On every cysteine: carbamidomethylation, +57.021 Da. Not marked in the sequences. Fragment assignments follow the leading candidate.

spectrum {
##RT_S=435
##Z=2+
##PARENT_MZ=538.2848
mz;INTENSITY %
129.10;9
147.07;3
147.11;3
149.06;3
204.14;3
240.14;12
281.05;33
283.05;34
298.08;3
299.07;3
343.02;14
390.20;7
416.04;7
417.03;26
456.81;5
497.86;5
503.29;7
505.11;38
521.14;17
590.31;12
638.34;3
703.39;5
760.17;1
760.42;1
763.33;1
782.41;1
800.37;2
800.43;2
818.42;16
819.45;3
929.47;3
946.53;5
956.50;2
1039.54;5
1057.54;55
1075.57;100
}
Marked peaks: 204.14 y2 | 390.20 y4 | 503.29 y5 | 590.31 y6 | 703.39 y7 | 818.42 y8 | 946.53 y9 | 929.47 b9 | 129.10 y1-H2O | 800.43 y8-H2O | 240.14 b2-H2O | 1075.57 precursor
Peptide call: EKDLSLGEGK
ID confidence: 99%
PTMs: none | Formula: C45H78N12O18 | Theoretical neutral mass: 1074.5557 Da | Bonds covered: 8 of 9 | Precursor neutral mass: 1074.555 Da | Order taken from the database: G7-E8

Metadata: Experimental condition: organism: Schwanniomyces etchellsii; strain: CECT 11406; material: yeast cells. Proteolytic enzyme: trypsin. Spectra from TripleTOF 6600+.